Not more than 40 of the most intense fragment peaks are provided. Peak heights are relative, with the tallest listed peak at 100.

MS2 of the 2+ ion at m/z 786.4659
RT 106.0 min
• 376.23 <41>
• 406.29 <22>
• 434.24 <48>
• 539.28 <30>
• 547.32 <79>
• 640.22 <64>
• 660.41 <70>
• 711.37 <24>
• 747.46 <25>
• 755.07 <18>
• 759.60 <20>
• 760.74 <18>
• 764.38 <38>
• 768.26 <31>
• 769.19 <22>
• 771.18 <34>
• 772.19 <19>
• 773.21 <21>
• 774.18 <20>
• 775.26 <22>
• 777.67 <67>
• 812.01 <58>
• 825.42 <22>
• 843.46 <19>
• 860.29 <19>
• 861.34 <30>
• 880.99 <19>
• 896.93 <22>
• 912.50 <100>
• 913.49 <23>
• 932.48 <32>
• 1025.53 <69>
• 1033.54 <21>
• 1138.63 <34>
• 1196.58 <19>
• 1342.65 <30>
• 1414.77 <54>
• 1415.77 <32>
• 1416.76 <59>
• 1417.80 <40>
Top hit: (tmt)-GFIISNATYK(tmt)
Assignment confidence: confident
Modified residues: a TMT 6/10/11-plex tag on the N-terminus and a TMT 6/10/11-plex tag on K10
Chemical formula: C68[13C]8H120N14[15N]2O19
Monoisotopic mass: 1570.9125 Da
Precursor mass error: +3.0 ppm
Share of listed intensity explained: 58%
Cleavages seen: 8 of 9
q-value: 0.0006
Organism: Homo sapiens
Measured neutral mass: 1570.917 Da
Order taken from the database: G1-F2
Assignments:
• 376.23 <41> [y1+]
• 406.29 <22> [a2+]
• 434.24 <48> [b2+]
• 539.28 <30> [y2+]
• 547.32 <79> [b3+]
• 640.22 <64> [y3+]
• 660.41 <70> [b4+]
• 711.37 <24> [y4+]
• 747.46 <25> [b5+]
• 755.07 <18> [?]
• 759.60 <20> [?]
• 760.74 <18> [?]
• 764.38 <38> [?]
• 768.26 <31> [?]
• 769.19 <22> [?]
• 771.18 <34> [?]
• 772.19 <19> [?]
• 773.21 <21> [?]
• 774.18 <20> [?]
• 775.26 <22> [?]
• 777.67 <67> [precursor-H2O++]
• 812.01 <58> [?]
• 825.42 <22> [y5+]
• 843.46 <19> [b6-H2O+]
• 860.29 <19> [?]
• 861.34 <30> [b6+]
• 880.99 <19> [?]
• 896.93 <22> [?]
• 912.50 <100> [y6+]
• 913.49 <23> [y6+ isotope]
• 932.48 <32> [b7+]
• 1025.53 <69> [y7+]
• 1033.54 <21> [b8+]
• 1138.63 <34> [y8+]
• 1196.58 <19> [b9+]
• 1342.65 <30> [?]
• 1414.77 <54> [?]
• 1415.77 <32> [?]
• 1416.76 <59> [?]
• 1417.80 <40> [?]

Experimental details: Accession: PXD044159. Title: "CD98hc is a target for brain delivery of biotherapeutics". The biological source of the sample is Homo sapiens. The proteins were cleaved with trypsin. Peptides were fragmented with CID and the spectra were recorded on Orbitrap Fusion. Low-resolution MS/MS; allow 0.5 m/z on fragment masses.